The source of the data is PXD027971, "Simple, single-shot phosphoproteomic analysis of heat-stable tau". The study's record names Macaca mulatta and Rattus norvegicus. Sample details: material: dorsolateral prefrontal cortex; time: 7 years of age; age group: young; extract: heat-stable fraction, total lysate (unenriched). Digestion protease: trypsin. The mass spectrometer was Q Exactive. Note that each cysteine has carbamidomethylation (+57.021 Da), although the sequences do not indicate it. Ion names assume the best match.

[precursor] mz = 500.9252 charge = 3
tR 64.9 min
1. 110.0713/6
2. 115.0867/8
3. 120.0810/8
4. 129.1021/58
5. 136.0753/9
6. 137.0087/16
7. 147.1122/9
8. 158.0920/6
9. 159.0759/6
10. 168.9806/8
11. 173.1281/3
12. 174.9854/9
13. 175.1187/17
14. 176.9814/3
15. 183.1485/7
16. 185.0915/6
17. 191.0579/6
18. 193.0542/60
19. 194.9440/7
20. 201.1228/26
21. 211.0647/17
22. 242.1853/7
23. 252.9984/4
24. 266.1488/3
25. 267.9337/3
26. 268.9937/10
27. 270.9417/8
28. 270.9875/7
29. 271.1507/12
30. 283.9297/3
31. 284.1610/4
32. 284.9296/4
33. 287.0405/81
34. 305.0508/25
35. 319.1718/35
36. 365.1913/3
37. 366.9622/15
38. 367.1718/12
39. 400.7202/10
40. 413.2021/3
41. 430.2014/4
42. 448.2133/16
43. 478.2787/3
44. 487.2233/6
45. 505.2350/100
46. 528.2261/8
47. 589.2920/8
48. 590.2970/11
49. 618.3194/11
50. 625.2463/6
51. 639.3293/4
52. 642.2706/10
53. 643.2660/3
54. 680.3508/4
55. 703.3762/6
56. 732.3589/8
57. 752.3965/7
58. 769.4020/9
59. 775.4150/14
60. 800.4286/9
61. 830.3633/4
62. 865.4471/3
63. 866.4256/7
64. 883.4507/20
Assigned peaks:
  505.2350 y5
  319.1718 y3
  883.4507 b8
  175.1187 y1
  448.2133 y4
  618.3194 y6
  642.2706 int PSVEDN
  769.4020 b7
  732.3589 y7
  528.2261 int PSVED
  242.1853 b2
  866.4256 b8-17
  487.2233 y5-18
  158.0920 y1-17
  284.1610 int PSV
  830.3633 y8-17
  430.2014 y4-18
  413.2021 int PSVE
  865.4471 b8-18
  266.1488 int PSV-18
Likeliest peptide: KIPSVEDNLGEGSR, confident, 99%
Mods: none
Calculated mass: 1499.7580 Da
Precursor error: -2.8 ppm
Cleavages seen: 7 of 13
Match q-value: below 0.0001
Measured neutral mass: 1499.754 Da